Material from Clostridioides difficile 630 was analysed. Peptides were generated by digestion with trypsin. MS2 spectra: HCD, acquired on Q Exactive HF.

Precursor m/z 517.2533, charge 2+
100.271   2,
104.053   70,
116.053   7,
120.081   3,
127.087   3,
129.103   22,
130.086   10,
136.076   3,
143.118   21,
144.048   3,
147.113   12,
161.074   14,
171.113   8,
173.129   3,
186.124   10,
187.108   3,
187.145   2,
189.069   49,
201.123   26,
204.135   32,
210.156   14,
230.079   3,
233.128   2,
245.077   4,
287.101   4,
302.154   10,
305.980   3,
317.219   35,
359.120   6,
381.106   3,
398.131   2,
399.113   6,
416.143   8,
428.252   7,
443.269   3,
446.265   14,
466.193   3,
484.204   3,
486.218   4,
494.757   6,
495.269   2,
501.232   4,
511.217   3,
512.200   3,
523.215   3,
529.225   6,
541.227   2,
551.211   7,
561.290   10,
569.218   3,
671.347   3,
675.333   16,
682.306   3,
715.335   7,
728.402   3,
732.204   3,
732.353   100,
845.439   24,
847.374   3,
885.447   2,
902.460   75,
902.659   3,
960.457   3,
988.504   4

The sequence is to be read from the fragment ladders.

For precursor m/z 517.2533 and charge 2+: neutral mass 1032.492 Da.

Reading the y ions from the C-terminus, with water plus a proton (19.018) as the start:
y1 147.113: +128.095 = K
y2 204.135: +57.022 = G
y3 317.219: +113.084 = L/I
y4 446.265: +129.046 = E
y5 561.290: +115.025 = D
y6 675.333: +114.043 = N
y7 732.353: +57.020 = G
y8 845.439: +113.086 = L/I
y9 902.460: +57.021 = G
Remainder from the last y ion to MH+: 131.04 = M

We read the b series from the N-terminus, starting from a proton (1.007):
b2 189.069: +188.062 = maybe G + M, or S + T; order not shown
b3 302.154: +113.085 = L/I

The peptide assignment is MGLGNDELGK, for which the calculated mass is 1032.491 Da. Note that the steps do not separate L from I.

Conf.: near certain, 99%
Fragment matches:
  104.053 immonium M
  129.103 y1-18
  130.086 y1-17
  143.118 int(GL-28)
  147.113 y1
  161.074 a2
  171.113 int(GL)
  186.124 y2-18
  187.108 y2-17
  189.069 b2
  204.135 y2
  230.079 int(ND)
  245.077 int(DE)
  287.101 int(GND)
  302.154 b3
  317.219 y3
  359.120 int(NDE)
  416.143 int(GNDE)
  428.252 y4-18
  446.265 y4
  561.290 y5
  675.333 y6
  732.353 y7
  845.439 y8
  902.460 y9